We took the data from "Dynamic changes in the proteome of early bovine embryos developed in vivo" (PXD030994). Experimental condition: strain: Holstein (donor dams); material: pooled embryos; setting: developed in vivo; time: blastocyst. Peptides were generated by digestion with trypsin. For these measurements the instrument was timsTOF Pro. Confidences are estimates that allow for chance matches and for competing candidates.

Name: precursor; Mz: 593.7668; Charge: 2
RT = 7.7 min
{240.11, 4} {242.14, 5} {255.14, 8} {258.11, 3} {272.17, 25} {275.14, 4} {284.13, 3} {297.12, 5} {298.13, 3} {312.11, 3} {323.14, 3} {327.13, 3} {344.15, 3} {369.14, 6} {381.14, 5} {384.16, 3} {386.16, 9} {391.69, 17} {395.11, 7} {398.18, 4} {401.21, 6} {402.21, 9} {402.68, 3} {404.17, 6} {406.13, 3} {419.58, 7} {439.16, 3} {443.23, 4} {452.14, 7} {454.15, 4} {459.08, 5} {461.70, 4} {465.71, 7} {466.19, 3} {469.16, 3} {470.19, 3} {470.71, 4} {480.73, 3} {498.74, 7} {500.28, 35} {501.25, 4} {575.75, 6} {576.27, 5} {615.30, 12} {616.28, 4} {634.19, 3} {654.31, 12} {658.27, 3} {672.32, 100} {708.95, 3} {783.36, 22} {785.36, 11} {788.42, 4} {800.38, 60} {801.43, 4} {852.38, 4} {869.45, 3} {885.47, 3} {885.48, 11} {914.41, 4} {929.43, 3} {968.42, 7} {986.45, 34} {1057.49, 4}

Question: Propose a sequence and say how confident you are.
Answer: EAGEQGDVEPR (prob. 99%)

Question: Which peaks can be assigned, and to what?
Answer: 255.14 y2-NH3 | 258.11 b3 | 272.17 y2 | 369.14 b4-H2O | 386.16 AGEQ internal | 391.69 y7-H2O²⁺ | 401.21 y3 | 500.28 y4 | 615.30 y5 | 654.31 y6-H2O | 672.32 y6 | 783.36 y7-NH3 | 800.38 y7 | 929.43 y8 | 968.42 y9-H2O | 986.45 y9 | 1057.49 y10

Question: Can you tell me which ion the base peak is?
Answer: The peak at m/z 672.32 is the ion y6, which here means the last 6 residues (GDVEPR), charge 1+.

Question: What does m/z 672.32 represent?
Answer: m/z 672.32 is y6: the last 6 residues (GDVEPR), charge 1+.